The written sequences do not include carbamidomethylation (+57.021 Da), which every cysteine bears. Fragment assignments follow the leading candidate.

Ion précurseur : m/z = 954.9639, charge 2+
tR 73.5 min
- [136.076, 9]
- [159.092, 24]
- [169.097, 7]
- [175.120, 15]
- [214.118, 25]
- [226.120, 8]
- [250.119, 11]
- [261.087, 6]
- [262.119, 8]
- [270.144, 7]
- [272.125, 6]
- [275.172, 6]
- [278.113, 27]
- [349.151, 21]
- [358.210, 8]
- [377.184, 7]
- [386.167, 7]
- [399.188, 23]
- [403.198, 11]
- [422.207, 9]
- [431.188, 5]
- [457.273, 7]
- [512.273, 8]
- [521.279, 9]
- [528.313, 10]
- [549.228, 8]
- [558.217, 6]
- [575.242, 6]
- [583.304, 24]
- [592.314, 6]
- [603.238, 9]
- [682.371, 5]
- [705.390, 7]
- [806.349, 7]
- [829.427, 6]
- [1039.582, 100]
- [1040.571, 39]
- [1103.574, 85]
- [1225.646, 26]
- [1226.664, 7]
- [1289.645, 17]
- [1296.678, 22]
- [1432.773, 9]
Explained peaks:
y3: 275.17
y4: 422.21
y5: 521.28
y6: 592.31
y7: 705.39
y11: 1103.57
y12: 1289.65
b3: 272.13
b4: 386.17
b5: 549.23
b7: 806.35
y4-CH4SO: 358.21
y6-CH4SO: 528.31
y11-CH4SO: 1039.58
b6-NH3: 603.24
int(PTA): 270.14
int(NYA): 349.15
int(VNY): 377.18
int(PTAE): 399.19
int(PTAEI): 512.27
imm Y: 136.08
imm W: 159.09
Ranking: {"GDVNYAWPTAEIAVM(ox)GAK": 0.99}
Monoisotopic mass: 1907.9087 Da
Mass error: +2.4 ppm
Intensity explained: 59%
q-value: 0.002

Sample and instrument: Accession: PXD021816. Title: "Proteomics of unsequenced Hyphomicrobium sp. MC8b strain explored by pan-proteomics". Source species: Hyphomicrobium sp. MC8b. Differential label-free shotgun proteomics of the unsequenced dichloromethane-degrading bacterium Hyphomicrobium sp. MC8b grown with dichloromethane or methanol as sole carbon source (five biological replicates each in the study), searched against a pan-proteome database of 13 Hyphomicrobium genomes. The aim was to identify proteins needed for dichloromethane degradation, notably the DcmA dehalogenase. The digest was prepared with trypsin. Mass spectrometer: Q Exactive HF.